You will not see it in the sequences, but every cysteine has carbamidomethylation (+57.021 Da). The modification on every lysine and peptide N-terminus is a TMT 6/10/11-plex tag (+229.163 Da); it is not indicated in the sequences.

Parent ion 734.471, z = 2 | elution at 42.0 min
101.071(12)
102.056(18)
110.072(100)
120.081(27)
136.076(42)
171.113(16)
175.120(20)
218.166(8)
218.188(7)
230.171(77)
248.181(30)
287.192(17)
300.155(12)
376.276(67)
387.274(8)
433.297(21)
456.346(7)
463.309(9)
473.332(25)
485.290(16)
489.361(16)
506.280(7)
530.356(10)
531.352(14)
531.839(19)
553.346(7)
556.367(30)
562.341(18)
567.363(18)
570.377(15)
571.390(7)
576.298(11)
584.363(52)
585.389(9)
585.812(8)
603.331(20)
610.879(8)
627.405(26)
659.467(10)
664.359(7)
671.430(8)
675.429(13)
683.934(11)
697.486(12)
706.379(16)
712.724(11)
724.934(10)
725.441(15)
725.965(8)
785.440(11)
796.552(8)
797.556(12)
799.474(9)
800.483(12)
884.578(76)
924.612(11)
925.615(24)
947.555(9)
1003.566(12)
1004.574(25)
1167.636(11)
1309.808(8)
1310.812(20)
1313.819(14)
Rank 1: GPTVPQGLLK
Assignment confidence: 0.99
Mods: only the fixed ones
Chemical formula: C62[13C]8H120N14[15N]2O17
Share of listed intensity explained: 31%
Neutral mass: 1466.927 Da
Residues the ladder does not order: P2-T3, P5-Q6, G7-L8
Fragment assignments:
101.07  imm(Q)
230.17  intact tag
287.19  b1
376.28  y1
485.29  b3
489.36  y2
556.37  a4
584.36  b4
659.47  y4
884.58  y6

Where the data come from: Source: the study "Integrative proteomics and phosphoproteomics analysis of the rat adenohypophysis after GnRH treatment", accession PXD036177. The sample material stems from Rattus norvegicus. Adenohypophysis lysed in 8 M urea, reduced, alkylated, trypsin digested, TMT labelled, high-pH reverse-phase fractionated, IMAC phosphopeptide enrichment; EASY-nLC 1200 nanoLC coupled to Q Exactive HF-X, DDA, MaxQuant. Sample conditions: material: adenohypophysis; multiplexed conditions: negative control and GnRH (gonadorelin) treated. Protein cleavage by trypsin. Fragmentation | HCD.